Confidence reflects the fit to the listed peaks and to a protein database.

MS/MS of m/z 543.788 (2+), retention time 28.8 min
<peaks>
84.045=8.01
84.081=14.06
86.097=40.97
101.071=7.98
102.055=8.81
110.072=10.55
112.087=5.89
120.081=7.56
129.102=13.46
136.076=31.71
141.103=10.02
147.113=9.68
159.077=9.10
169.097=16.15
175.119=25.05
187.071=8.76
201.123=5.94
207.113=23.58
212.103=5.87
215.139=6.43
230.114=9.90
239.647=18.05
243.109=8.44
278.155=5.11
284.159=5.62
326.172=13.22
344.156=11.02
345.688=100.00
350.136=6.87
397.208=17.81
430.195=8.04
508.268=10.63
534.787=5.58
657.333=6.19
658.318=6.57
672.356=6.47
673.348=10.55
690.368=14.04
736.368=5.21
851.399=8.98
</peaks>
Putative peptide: APLDPDFRR
ID confidence: 98%
Formula: C48H75N15O14; Calculated monoisotopic mass: 1085.5618 Da; Intensity explained: 52%; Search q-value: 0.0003; Protein: Putative phosphohistidine phosphatase, SixA (Pden_0881, A1B0E8); Residues: 128-136; Species: Paracoccus denitrificans; Neutral mass: 1085.561 Da
Fragment ions: {"86.097": "imm. L/I", "112.087": "imm. R-NH3", "120.081": "imm. F", "141.103": "a2", "169.097": "b2", "175.119": "y1", "326.172": "int. PLD", "345.688": "y5(2+)", "397.208": "b4", "508.268": "y8(2+)", "534.787": "parent-H2O(2+)", "672.356": "y5-H2O", "673.348": "y5-NH3", "690.368": "y5"}

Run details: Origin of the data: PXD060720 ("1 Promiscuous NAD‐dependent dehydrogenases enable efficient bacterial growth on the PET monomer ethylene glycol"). Sampled organism(s): Paracoccus denitrificans SD1. The sample: material: cells. Peptides were generated by digestion with trypsin. Acquisition details: instrument Orbitrap Exploris 480, fragmentation HCD.